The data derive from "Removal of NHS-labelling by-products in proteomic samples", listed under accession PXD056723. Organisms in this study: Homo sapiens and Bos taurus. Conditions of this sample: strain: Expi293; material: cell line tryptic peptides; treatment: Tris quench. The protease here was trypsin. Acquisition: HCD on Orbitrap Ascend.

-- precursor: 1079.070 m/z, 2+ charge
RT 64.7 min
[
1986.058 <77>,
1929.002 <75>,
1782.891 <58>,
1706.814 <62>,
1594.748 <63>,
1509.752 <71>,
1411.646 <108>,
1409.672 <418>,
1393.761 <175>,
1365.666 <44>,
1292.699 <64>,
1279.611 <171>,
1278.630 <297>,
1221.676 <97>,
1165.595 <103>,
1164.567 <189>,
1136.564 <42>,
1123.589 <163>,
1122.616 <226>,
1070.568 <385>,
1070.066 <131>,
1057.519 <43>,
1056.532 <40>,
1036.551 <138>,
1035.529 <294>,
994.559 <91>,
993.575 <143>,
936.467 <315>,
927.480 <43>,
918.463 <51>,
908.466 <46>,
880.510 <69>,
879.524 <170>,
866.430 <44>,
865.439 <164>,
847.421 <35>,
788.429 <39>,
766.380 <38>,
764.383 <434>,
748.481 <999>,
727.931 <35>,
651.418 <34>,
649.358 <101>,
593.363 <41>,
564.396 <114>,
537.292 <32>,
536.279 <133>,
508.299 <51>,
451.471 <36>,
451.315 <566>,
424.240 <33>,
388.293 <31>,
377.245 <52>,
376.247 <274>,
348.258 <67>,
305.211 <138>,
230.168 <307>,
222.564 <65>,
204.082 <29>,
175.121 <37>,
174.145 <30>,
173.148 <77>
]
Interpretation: (tmtpro)-AC(cam)LDTAVENMPSLK(tmtpro) (0.99)
Modifications: a TMTpro tag on the N-terminus, carbamidomethylation on C2 and a TMTpro tag on K14 | Molecular formula: C80[13C]14H159N19[15N]4O29S2 | Monoisotopic mass: 2156.1467 Da | Bond coverage: 13 of 13 | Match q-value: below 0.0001 | Protein match: Fatty acid synthase (FASN, P49327) | Location: 1226-1239 | Species: Homo sapiens | Neutral mass: 2156.125 Da
Fragment annotation:
y4+	748.481
y1+	451.315
b4+	764.383
b10+	1409.672
parent-NH3++	1070.568
b6+	936.467
b9+	1278.630
b7+	1035.529
b1+	376.247
y7+	1122.616
b8+	1164.567
y10+	1393.761
y5+	879.524
b5+	865.439
y6+	993.575
tag ion	305.211
b2+	536.279
parent-H2O++	1070.066
y2+	564.396
b3+	649.358
y8+	1221.676
a1+	348.258
y9+	1292.699
b13+	1706.814
b6-H2O+	918.463
b5-H2O+	847.421
y3+	651.418